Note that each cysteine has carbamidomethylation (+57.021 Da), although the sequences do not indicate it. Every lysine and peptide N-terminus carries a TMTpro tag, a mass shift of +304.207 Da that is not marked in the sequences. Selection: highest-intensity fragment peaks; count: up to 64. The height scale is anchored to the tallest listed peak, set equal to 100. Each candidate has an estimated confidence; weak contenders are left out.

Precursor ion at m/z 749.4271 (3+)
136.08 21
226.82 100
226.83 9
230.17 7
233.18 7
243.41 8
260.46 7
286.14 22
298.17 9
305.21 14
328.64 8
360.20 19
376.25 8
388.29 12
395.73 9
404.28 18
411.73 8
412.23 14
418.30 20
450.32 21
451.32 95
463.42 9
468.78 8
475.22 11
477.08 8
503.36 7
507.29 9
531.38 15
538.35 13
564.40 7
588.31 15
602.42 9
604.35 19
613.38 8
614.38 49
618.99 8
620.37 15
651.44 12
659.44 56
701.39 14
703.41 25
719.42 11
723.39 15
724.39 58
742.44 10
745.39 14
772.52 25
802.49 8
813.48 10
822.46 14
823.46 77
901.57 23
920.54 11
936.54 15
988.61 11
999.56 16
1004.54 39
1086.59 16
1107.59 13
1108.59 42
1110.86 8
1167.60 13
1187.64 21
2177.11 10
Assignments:
int(LDG)	286.14
cleaved tag	305.21
y3	360.20
b1	418.30
y4	475.22
b2	531.38
y5	588.31
b3	602.42
b4	659.44
y6	701.39
b5	772.52
b6	901.57
b7	988.61
y9	999.56
y10	1086.59
y11	1187.64
First choice: IIAGLESATSGQILLDGQR
Confidence: 0.99
PTMs: only the fixed ones
Precursor error: -0.3 ppm
Explained intensity: 25%
Bonds covered: 14 of 18
From protein: Spermidine/putrescine transport ATP-binding protein potA (Bd1419, Q6MN44)
Organism: Bdellovibrio bacteriovorus
Observed mass: 2245.259 Da

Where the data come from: The sample under study is from Bdellovibrio bacteriovorus HD100. The sample: strain: HD100 and K-12 MG1655; material: cell pellet; genotype: wild type; medium: Ca/HEPES buffer. Protein digestion was performed with trypsin. Data were collected on Orbitrap Fusion Lumos.